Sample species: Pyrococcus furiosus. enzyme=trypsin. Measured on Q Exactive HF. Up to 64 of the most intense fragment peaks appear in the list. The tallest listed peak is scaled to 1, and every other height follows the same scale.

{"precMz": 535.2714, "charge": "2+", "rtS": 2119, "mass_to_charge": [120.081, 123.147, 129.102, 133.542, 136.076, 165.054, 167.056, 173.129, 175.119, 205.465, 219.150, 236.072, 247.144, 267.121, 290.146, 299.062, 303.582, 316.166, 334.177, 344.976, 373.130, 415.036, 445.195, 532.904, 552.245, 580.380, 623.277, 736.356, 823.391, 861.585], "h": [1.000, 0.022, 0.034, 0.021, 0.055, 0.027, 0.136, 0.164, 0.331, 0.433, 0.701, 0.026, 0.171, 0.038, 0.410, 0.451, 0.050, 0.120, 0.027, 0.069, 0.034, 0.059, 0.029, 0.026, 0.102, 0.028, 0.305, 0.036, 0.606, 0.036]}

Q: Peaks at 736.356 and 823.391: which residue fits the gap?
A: Subtraction gives 87.035, which matches the residue mass of serine (S) (87.032).

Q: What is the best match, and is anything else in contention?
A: FVSIAFDDR
Reliability: very strong

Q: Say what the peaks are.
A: F immonium (120.081), y1 (175.119), a2 (219.150), b2 (247.144), y2 (290.146), b3-H2O (316.166), b3 (334.177), y4 (552.245), y5 (623.277), y6 (736.356), y7 (823.391)

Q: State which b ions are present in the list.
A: b2 and b3.

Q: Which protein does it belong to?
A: Peptidase M42 (PFDSM3638_07795, A0A5C0XWJ6), residues 171 to 179.

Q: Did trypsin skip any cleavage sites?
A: There are none.